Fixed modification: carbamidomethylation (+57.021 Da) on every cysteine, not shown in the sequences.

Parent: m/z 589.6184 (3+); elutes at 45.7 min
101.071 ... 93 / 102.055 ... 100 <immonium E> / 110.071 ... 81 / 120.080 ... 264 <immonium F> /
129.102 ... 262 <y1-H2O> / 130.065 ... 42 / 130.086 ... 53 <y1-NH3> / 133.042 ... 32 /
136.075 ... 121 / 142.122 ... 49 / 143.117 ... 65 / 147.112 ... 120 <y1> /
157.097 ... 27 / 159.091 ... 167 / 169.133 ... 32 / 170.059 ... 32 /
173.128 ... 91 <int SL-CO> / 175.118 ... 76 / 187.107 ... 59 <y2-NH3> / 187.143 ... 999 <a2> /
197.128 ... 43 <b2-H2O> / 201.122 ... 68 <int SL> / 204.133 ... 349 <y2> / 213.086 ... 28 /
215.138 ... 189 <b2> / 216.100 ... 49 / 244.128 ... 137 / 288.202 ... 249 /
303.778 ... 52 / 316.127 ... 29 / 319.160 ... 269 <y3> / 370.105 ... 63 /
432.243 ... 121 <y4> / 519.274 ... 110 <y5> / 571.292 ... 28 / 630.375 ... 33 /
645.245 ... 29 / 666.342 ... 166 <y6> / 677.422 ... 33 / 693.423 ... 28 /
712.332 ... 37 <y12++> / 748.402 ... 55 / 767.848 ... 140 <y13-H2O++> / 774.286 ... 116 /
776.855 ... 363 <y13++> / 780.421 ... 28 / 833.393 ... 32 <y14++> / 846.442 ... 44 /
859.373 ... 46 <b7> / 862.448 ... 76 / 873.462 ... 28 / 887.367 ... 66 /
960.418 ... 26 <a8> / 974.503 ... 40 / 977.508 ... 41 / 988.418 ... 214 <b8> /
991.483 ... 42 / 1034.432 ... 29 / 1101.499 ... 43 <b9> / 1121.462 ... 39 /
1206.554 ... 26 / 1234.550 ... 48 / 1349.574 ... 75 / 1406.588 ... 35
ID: TIEDRDEEIFSLN(deam)GK
Probability correct: 0.99
Elemental formula: C75H119N19O30
Theoretical neutral mass: 1765.8370 Da
Mass error: -2.1 ppm
Matched intensity: 64%
Protein: GRIP and coiled-coil domain-containing protein 2-like (LOC116301995, A0A6P8IJG5)
Order taken from the database: D4-E7

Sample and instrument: Sample source (organism): Actinia fragacea. Sample conditions: extract: SDT buffer protein extract, trypsin digest. The protein sample was treated with trypsin for digestion. Instrument: Q Exactive HF, HCD.